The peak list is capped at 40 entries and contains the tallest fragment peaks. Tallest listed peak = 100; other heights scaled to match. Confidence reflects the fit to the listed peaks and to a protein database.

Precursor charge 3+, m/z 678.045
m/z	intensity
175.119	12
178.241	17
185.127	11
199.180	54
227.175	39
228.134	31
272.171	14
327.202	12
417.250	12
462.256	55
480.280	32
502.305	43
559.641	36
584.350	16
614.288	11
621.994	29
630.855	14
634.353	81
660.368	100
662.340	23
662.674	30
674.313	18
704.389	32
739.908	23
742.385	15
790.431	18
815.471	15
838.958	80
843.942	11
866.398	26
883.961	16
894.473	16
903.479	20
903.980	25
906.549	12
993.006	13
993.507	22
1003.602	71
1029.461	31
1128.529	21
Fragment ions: 584.350 [y5]; 906.549 [y8]; 1003.602 [y9]; 502.305 [y9 2+]; 630.855 [y11 2+]; 704.389 [y12 2+]; 739.908 [y13 2+]; 790.431 [y14 2+]; 838.958 [y15 2+]; 559.641 [y15 3+]; 903.479 [y16 2+]; 227.175 [b2]; 894.473 [y16-H2O 2+]; 199.180 [a2]; 674.313 [int. PTAFQE]; 903.980 [y16 2+ M+1]
Hits:
#1 ILEPTAFQEPPPKPSRPK 0.99
Modified residues: none | Molecular formula: C94H150N24O26 | Matched intensity: 45% | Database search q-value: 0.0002 | Source protein: Protein-tyrosine kinase 2-beta (PTK2B, Q14289) | Organism: Homo sapiens
Likely co-fragmented peptide: INVYYNEAAGNK/2 at m/z 678.33, with 228.134 [b2]; 327.202 [b3]; 866.398 [y8]; 1029.461 [y9]; 1128.529 [y10]

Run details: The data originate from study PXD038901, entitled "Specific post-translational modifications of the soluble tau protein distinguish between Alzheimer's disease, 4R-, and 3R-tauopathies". The sample under study is from Homo sapiens. Conditions of this sample: material: post mortem brain cortex. Proteins were subjected to digestion with trypsin. Instrument and fragmentation method: Orbitrap Fusion Lumos, HCD.